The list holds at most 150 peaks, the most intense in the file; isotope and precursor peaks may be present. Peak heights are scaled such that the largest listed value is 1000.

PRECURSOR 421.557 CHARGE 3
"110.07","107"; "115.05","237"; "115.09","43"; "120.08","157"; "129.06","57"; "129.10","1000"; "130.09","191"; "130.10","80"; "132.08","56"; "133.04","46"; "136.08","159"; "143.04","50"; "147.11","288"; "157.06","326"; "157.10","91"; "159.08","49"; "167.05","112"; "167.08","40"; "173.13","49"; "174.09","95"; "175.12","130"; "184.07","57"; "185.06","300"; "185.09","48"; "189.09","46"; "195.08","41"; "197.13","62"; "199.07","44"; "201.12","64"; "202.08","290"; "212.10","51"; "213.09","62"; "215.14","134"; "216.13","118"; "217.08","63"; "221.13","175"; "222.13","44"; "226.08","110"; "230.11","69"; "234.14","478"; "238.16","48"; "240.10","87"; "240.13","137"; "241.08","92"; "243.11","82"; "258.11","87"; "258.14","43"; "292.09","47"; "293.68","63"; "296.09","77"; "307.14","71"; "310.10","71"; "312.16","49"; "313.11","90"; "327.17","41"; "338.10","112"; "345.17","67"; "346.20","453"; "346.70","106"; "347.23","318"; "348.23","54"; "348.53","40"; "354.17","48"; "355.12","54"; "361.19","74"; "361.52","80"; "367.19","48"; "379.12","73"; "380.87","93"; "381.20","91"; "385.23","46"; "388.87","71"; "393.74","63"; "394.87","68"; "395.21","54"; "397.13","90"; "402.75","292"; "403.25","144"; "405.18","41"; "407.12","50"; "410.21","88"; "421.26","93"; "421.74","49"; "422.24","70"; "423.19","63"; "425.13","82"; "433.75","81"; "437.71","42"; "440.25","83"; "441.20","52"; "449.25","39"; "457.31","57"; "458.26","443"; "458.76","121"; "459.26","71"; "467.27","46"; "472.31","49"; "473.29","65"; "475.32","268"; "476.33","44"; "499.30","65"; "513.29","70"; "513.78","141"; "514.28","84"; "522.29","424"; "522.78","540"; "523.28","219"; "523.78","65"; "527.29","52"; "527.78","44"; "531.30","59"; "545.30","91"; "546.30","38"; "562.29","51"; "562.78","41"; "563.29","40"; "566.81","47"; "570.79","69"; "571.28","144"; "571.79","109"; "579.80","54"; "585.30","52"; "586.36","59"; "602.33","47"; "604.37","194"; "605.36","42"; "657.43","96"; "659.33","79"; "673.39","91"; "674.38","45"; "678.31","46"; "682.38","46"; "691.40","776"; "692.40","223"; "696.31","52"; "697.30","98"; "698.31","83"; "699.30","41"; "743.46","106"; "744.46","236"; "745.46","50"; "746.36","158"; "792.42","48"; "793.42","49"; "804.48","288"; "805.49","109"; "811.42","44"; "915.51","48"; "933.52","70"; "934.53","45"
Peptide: SNQELSEKLSK, probability 99%
Monoisotopic mass: 1261.6514 Da | Share of listed intensity explained: 56% | Cleavages seen: 9 of 10 | Stretches of unproven order: S1-N2
What each peak is: 129.10 -> y1-18 | 691.40 -> y6 | 522.78 -> y9-17(2+) | 234.14 -> y2 | 346.20 -> y6(2+) | 458.26 -> y8-18(2+) | 522.29 -> y9-18(2+) | 347.23 -> y3 | 185.06 -> b2-17 | 402.75 -> y7(2+) | 202.08 -> b2 | 147.11 -> y1 | 804.48 -> y7 | 475.32 -> y4 | 692.40 -> y6 isotope | 523.28 -> y9-17(2+) isotope | 604.37 -> y5 | 130.09 -> y1-17 | 403.25 -> y7(2+) isotope | 240.13 -> internal-EK-18 | 458.76 -> y8-18(2+) isotope | 216.13 -> y2-18 | 346.70 -> y6(2+) isotope | 174.09 -> a2 | 673.39 -> y6-18 | 313.11 -> b3-17 | 258.11 -> internal-QE | 240.10 -> internal-QE-18 | 243.11 -> internal-NQ | 130.10 -> y1-18 isotope | 459.26 -> y8-18(2+) 2nd isotope | 933.52 -> y8 | 230.11 -> internal-QE-28 | 345.17 -> internal-SEK | 201.12 -> internal-LS | 393.74 -> y7-18(2+) | 217.08 -> internal-SE | 293.68 -> y5-18(2+) | 531.30 -> y9(2+) | 586.36 -> y5-18 | 457.31 -> y4-18 | 184.07 -> b2-18 | 348.23 -> y3 isotope | 579.80 -> y10-17(2+) | 173.13 -> internal-LS-28 | 915.51 -> y8-18 | 238.16 -> y4(2+) | 189.09 -> internal-SE-28 | 467.27 -> y8(2+) | 934.53 -> y8 isotope | 199.07 -> internal-SE-18 | 476.33 -> y4 isotope | 258.14 -> internal-EK | 605.36 -> y5 isotope | 327.17 -> internal-SEK-18

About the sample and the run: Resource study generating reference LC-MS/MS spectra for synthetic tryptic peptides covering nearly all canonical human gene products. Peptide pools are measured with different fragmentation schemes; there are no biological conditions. The sample: run type: standard. Fragmentation type: HCD. No biological sample was used; the peptides were synthesised.